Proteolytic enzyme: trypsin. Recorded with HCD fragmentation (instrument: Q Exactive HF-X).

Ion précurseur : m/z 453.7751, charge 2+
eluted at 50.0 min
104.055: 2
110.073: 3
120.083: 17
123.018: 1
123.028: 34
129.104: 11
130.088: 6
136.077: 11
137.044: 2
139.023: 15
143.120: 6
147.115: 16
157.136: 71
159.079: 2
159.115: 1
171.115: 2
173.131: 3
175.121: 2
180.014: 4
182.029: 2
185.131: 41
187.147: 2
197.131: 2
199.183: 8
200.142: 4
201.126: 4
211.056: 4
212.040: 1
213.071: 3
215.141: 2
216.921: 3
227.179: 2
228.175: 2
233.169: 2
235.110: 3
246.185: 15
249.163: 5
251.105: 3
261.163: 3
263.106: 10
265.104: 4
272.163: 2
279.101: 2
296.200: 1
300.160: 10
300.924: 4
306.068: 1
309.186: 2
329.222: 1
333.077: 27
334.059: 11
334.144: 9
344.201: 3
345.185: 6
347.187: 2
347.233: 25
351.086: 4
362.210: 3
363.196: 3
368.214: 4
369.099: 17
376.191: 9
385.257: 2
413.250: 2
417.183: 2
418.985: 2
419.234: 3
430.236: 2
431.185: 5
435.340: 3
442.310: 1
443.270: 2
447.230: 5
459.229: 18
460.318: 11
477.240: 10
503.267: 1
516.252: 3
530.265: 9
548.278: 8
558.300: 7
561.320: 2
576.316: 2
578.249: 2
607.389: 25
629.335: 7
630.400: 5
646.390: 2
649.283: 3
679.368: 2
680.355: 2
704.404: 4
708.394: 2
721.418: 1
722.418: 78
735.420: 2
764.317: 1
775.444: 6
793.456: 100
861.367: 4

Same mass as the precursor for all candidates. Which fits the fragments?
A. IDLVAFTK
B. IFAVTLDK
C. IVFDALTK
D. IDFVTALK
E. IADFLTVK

Result: E, IADFLTVK. Matched b and y fragment ions: 2 for A, 3 for B, 2 for C, 3 for D and 10 for E.

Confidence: 99%
Peaks accounted for: 793.456 -> y7 | 722.418 -> y6 | 157.136 -> a2 | 185.131 -> b2 | 607.389 -> y5 | 347.233 -> y3 | 120.083 -> Imm-F | 147.115 -> y1 | 246.185 -> y2 | 129.104 -> y1-18 | 460.318 -> y4 | 477.240 -> int DFLT | 300.160 -> b3 | 263.106 -> int DF | 376.191 -> int DFL | 334.144 -> int ADF | 130.088 -> y1-17 | 775.444 -> y7-18 | 447.230 -> b4 | 201.126 -> int TV | 704.404 -> y6-18 | 173.131 -> int TV-28 | 344.201 -> int FLT-18 | 235.110 -> int DF-28 | 362.210 -> int FLT | 419.234 -> a4 | 261.163 -> int FL | 233.169 -> int FL-28 | 215.141 -> int LT | 228.175 -> y2-18 | 272.163 -> a3 | 187.147 -> int LT-28 | 197.131 -> int LT-18 | 329.222 -> y3-18 | 442.310 -> y4-18